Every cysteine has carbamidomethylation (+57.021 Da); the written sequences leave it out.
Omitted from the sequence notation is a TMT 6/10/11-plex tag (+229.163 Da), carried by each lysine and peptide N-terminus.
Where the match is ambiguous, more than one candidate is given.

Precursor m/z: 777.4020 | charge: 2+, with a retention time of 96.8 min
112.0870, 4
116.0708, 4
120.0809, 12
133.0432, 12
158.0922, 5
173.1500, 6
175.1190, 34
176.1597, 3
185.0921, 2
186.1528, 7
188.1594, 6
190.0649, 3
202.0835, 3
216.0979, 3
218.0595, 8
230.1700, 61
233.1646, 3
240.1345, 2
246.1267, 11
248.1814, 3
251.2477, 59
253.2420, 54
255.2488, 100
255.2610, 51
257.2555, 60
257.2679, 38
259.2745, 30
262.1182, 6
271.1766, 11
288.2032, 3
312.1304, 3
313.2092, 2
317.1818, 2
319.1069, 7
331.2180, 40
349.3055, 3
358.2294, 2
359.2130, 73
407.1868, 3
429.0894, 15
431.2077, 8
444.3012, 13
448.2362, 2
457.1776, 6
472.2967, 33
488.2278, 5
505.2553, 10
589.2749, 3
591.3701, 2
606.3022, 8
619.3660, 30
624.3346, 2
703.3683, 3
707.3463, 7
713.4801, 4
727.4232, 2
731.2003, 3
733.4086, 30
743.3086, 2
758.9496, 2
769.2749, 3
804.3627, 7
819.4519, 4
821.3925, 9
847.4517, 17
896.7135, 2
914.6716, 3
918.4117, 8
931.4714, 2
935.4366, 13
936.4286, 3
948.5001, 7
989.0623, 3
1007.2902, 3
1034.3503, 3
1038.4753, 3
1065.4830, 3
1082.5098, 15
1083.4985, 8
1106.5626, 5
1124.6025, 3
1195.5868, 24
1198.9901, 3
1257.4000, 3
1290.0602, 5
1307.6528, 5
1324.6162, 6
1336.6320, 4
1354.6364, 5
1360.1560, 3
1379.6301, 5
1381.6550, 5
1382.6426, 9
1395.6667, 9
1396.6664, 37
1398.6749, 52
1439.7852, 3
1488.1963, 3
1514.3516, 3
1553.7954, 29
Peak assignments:
ion	m/z
y1 +R	175.1190
y2 +L	288.2032
y3 +C	448.2362
y4 +G	505.2553
y5 +T	606.3022
y6 +T	707.3463
y7 +N	821.3925
y8 +N	935.4366
y9 +F	1082.5098
y10 +I	1195.5868
b1 +E	359.2130
b2 +I	472.2967
b3 +F	619.3660
b4 +N	733.4086
b5 +N	847.4517
b6 +T	948.5001
b8 +TG	1106.5626
y1-NH3	158.0922
y2-NH3	271.1766
y3-NH3	431.2077
y4-NH3	488.2278
y5-NH3	589.2749
y7-NH3	804.3627
y8-NH3	918.4117
y9-NH3	1065.4830
b6-NH3	931.4714
a1	331.2180
a2	444.3012
a3	591.3701
a5	819.4519
parent	1553.7954
int(TGC)	319.1069
immonium R-NH3	112.0870
immonium F	120.0809
immonium C(cam)	133.0432
tag ion	230.1700
Proposed peptides: {"EIFNNTTGCLR": "99%"}
Calculated monoisotopic mass: 1552.7871 Da
Bonds covered: 10 of 10
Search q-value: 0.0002

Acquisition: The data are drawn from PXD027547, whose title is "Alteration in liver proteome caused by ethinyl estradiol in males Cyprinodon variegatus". The sample derives from Cyprinodon variegatus. Sample details: run type: fraction series; material: liver; sex: male; TMT mix: 5 ethinyl estradiol 100 ng/L pools and 5 solvent control (DMSO) pools; time: 7 days exposure. Digestion was done with trypsin. The spectra were recorded on LTQ Orbitrap Elite.